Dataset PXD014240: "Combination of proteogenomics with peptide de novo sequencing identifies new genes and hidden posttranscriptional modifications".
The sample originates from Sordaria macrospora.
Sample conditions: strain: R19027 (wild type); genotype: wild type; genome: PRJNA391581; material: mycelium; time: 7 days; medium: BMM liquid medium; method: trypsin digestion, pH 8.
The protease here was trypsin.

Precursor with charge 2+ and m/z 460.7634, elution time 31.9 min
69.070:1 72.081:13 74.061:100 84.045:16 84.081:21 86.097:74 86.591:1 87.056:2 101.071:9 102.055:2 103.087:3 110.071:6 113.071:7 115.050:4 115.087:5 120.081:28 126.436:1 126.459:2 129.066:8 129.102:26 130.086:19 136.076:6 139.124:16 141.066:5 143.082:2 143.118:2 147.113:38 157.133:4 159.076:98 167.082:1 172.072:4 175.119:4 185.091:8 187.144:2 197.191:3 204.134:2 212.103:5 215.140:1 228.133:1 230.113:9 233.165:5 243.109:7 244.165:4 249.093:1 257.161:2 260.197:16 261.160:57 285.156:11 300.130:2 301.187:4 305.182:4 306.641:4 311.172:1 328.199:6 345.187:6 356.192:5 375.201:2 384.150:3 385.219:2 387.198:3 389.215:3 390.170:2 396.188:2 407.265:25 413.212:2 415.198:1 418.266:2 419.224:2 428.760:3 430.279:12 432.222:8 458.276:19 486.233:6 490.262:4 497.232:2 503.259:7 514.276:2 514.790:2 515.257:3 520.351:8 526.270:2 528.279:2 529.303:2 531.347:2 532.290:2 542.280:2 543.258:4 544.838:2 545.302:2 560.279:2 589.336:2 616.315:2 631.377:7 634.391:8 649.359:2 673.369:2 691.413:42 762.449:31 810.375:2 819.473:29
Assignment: TGAGNIFIK (prob. 0.99)
Mods: none
Molecular formula: C42H69N11O12
Share of listed intensity explained: 73%
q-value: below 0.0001
Source protein: Polyadenylate-binding protein (SMACR_03445, A0A8S8ZXM2)
Protein's organism: Sordaria macrospora
Neutral mass: 919.512 Da
Peak annotations:
74.06: a1
159.08: b2
86.10: imm. L/I
261.16: int(IF)
691.41: y6
147.11: y1
762.45: y7
819.47: y8
120.08: imm. F
129.10: y1-H2O
407.27: y3
84.08: imm. K-NH3
130.09: y1-NH3
260.20: y2
285.16: int(GNI)
101.07: int(GA-CO)
230.11: b3
432.22: int(GNIF)
520.35: y4
634.39: y5
129.07: int(GA)
243.11: int(AGN)
212.10: b3-H2O
141.07: b2-H2O
233.17: int(IF-CO)
356.19: int(AGNI)
172.07: int(GN)
384.15: b5-NH3
87.06: imm. N
300.13: int(GAGN)
497.23: b6-NH3
375.20: int(NIF)
228.13: int(NI)